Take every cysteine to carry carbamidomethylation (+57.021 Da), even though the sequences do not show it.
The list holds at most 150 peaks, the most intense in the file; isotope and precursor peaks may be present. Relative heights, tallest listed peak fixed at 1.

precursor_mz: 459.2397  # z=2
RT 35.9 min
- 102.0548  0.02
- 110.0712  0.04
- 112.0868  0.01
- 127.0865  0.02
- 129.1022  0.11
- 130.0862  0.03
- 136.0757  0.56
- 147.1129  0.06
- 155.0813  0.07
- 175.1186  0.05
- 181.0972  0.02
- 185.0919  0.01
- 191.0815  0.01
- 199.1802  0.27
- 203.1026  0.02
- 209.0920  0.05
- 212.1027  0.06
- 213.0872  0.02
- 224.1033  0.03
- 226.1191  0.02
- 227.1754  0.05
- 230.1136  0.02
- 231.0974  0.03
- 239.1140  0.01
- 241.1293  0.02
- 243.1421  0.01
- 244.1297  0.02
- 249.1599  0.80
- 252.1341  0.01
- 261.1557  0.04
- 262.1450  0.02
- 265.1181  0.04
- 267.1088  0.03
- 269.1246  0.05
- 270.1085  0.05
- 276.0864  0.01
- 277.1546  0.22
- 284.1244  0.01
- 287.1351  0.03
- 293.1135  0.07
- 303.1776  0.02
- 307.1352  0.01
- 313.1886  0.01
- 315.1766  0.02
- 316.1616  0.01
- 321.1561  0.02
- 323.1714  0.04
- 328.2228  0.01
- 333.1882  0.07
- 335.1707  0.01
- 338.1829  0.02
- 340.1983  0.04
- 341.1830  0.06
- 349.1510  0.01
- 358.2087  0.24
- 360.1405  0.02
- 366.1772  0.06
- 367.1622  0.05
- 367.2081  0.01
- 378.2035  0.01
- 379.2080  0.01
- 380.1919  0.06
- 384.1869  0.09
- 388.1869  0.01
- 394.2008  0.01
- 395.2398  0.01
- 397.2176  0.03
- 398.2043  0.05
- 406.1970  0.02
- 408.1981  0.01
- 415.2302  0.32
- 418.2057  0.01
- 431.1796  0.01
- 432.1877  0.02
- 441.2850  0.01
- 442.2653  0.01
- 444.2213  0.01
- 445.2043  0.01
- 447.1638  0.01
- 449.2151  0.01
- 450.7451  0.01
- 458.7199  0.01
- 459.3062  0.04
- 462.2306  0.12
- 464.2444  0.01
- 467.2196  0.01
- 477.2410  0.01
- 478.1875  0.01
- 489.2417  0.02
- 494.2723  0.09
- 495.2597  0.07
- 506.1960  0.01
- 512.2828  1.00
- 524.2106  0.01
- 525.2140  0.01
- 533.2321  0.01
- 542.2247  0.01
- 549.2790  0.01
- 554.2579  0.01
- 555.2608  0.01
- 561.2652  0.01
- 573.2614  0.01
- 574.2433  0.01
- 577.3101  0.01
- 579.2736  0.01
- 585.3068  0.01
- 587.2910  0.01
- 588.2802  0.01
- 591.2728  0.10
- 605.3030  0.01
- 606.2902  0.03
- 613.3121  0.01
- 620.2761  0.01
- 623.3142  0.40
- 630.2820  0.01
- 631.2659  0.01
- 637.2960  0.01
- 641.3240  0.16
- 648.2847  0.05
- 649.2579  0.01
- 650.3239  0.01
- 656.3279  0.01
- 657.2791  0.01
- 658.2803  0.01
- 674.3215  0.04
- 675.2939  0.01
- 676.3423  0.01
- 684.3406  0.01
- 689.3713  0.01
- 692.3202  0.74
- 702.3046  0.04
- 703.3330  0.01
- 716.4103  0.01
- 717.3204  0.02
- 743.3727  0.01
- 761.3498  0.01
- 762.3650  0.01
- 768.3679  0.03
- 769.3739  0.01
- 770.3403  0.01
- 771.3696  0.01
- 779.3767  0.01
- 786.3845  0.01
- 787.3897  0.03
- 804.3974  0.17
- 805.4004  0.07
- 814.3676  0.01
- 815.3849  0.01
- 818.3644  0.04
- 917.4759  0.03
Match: LYEPGPNK
Posterior probability: 0.99
Modified residues: none
Molecular formula: C42H64N10O13
Calculated mass: 916.4654 Da
Error: -0.6 ppm
Order not shown by the fragments: L1-Y2
Assignments: 102.0548 immonium E | 127.0865 int(PG-28) | 129.1022 y1-18 | 130.0862 y1-17 | 136.0757 immonium Y | 147.1129 y1 | 155.0813 int(PG) | 212.1027 int(PN) | 244.1297 y2-17 | 249.1599 a2 | 252.1341 int(PGP) | 261.1557 y2 | 265.1181 int(YE-28) | 269.1246 int(GPN) | 277.1546 b2 | 284.1244 int(EPG) | 293.1135 int(YE) | 340.1983 y3-18 | 341.1830 y3-17 | 358.2087 y3 | 366.1772 int(PGPN) | 378.2035 a3 | 379.2080 a3 isotope | 388.1869 b3-18 | 397.2176 y4-18 | 398.2043 y4-17 | 406.1970 b3 | 415.2302 y4 | 495.2597 y5-17 | 512.2828 y5 | 623.3142 y6-18 | 641.3240 y6 | 743.3727 a7 | 771.3696 b7 | 786.3845 y7-18 | 917.4759 prec

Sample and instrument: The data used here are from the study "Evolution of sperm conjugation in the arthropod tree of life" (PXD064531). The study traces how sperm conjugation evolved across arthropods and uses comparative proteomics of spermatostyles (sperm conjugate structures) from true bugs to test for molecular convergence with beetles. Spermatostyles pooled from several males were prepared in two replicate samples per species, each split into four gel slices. The sample: organism: Cuerna striata; material: spermatostyles (pooled from several males); extract: SDS-PAGE gel slice, in-gel tryptic digest; fraction: gel slice 4. The digest was prepared with trypsin. The measurements were made on Orbitrap Fusion Lumos.